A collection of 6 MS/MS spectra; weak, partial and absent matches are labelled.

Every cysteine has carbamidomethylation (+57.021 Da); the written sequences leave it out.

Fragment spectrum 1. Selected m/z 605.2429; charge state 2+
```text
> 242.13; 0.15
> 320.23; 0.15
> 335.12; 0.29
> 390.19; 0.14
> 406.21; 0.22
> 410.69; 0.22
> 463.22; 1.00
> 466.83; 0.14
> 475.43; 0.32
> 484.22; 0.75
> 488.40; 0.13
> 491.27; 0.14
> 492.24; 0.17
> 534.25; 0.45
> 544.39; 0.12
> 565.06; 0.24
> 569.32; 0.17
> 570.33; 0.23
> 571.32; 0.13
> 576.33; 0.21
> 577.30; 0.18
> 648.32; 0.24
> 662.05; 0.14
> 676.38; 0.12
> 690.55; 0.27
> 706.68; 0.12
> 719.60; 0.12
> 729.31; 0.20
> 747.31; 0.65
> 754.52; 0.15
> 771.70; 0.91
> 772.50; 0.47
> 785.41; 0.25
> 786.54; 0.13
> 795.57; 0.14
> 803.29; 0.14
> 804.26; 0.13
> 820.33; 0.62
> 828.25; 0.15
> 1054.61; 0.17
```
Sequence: none found

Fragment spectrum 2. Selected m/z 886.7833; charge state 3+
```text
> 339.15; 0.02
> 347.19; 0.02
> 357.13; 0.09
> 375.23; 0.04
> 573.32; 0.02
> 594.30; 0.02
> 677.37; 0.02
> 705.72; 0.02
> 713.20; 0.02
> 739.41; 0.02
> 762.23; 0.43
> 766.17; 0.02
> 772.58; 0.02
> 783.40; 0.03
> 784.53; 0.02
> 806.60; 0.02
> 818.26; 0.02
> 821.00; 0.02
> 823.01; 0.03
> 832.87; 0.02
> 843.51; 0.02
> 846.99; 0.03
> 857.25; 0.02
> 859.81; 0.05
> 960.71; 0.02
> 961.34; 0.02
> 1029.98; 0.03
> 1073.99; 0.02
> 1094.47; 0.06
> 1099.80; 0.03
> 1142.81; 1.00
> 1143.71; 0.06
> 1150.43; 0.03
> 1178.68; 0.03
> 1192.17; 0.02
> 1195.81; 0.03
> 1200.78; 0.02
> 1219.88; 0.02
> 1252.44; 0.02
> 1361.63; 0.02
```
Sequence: no reliable match

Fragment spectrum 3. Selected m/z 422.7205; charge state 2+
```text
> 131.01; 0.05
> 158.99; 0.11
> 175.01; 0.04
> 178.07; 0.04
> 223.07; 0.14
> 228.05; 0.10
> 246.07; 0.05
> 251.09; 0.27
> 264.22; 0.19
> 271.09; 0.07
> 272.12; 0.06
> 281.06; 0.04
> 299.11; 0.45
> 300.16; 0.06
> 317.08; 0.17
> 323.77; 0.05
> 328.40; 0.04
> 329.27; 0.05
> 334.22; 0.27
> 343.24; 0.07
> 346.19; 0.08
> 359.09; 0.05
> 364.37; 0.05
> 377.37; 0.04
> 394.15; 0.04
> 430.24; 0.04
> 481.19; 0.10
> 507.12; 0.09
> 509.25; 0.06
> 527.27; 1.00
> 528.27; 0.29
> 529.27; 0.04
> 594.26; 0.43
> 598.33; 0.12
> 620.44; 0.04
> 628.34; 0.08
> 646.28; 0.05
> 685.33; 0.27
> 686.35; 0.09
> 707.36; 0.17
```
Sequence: SASAPASPR selected as M+1 90%
Peaks accounted for: 527.27 is y5; 299.11 is b4-18; 528.27 is y5 isotope; 685.33 is y7; 334.22 is y7-18^2+; 264.22 is y5^2+; 317.08 is b4; 598.33 is y6; 158.99 is b2; 228.05 is b3-18; 686.35 is y7 isotope; 343.24 is y7^2+; 509.25 is y5-18; 272.12 is y2; 246.07 is b3; 131.01 is a2; 359.09 is y3; 430.24 is y4; 175.01 is y1

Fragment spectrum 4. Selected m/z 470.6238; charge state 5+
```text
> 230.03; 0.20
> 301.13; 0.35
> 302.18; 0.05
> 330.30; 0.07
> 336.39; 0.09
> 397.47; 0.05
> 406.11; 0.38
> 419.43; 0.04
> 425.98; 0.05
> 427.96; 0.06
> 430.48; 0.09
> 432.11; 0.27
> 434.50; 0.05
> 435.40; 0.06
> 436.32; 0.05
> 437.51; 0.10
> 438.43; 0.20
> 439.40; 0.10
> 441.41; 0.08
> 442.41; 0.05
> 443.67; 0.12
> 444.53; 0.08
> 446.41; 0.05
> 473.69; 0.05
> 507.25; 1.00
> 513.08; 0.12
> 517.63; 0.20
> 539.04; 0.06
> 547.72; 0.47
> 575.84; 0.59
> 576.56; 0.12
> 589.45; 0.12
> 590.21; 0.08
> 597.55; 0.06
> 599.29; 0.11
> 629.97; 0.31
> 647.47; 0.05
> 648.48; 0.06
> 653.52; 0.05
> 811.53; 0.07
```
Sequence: unknown

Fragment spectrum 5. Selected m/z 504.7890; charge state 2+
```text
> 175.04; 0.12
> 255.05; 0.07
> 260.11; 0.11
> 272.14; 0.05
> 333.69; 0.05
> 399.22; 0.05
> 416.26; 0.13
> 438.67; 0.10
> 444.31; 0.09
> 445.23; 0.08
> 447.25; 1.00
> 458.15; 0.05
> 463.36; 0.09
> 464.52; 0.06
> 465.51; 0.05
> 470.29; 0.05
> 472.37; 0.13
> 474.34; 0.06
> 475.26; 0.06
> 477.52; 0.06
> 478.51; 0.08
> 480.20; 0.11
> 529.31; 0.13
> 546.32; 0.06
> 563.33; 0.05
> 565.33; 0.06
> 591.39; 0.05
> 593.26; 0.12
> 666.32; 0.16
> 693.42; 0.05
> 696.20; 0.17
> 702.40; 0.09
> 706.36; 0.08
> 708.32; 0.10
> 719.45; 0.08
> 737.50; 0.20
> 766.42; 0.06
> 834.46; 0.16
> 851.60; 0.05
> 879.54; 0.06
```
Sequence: DRAHILQR 99%
Peaks accounted for: 447.25 is y7^2+; 737.50 is y6; 834.46 is b7; 666.32 is y5; 416.26 is y3; 529.31 is y4; 175.04 is y1; 593.26 is b5; 480.20 is b4; 719.45 is y6-18; 706.36 is b6; 255.05 is b2-17; 565.33 is a5; 333.69 is y5^2+; 399.22 is y3-17; 272.14 is b2

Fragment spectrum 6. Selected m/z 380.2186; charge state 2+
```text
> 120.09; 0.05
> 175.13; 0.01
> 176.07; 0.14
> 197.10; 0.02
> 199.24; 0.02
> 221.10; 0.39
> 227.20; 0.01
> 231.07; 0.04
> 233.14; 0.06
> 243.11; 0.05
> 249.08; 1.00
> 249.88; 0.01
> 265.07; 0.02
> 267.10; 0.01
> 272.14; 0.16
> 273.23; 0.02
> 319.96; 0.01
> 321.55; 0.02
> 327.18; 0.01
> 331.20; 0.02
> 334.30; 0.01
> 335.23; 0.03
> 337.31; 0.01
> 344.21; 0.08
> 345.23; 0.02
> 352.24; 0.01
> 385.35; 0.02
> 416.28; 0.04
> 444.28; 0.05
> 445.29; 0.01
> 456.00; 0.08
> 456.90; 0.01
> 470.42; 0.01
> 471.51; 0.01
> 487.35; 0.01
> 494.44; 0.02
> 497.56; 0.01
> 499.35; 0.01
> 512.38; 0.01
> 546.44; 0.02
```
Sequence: unidentified

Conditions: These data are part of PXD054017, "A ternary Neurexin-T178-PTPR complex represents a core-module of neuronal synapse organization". Species listed for the study: Mus musculus and Rattus norvegicus. Multi-epitope affinity purifications with many antibodies against synaptic proteins, using solubilized mouse brain membranes, were analysed by label-free MS to map trans-synaptic protein networks; IgG and target-knockout APs serve as negative controls. Knockdown of the tetraspanin T178B in cultured neurons tested its role in the Neurexin-T178-PTPR core module. Protein digestion was performed with trypsin. Fragment masses are of low resolution, good to about 0.5 m/z.